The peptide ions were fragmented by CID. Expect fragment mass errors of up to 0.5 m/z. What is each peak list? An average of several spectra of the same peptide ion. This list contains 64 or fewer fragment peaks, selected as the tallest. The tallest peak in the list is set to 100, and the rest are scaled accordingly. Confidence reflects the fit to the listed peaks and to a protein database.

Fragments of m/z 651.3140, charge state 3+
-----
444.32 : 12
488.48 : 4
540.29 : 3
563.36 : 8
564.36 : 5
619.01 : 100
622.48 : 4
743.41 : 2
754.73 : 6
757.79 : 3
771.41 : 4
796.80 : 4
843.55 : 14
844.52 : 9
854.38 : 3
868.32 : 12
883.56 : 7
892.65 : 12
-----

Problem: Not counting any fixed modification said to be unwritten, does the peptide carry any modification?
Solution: Yes, the peptide is modified: phosphorylation on S4.

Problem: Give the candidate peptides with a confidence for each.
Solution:
- GRGS[Phospho]AEDDLKNWVPVTK, probability 99%

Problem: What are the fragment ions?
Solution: 444.32 is y4, 540.29 is b6-H3PO4, 563.36 is b11-H3PO4²⁺, 619.01 is prec-H3PO4³⁺, 757.79 is y13²⁺, 843.55 is y7, 844.52 is y7 M+1, 854.38 is b16-H3PO4²⁺, 868.32 is b8, 883.56 is b9-H3PO4

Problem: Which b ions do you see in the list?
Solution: b8.

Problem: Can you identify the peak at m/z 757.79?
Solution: m/z 757.79 is labelled y13²⁺, which refers to the last 13 residues (AEDDLKNWVPVTK), charge 2+.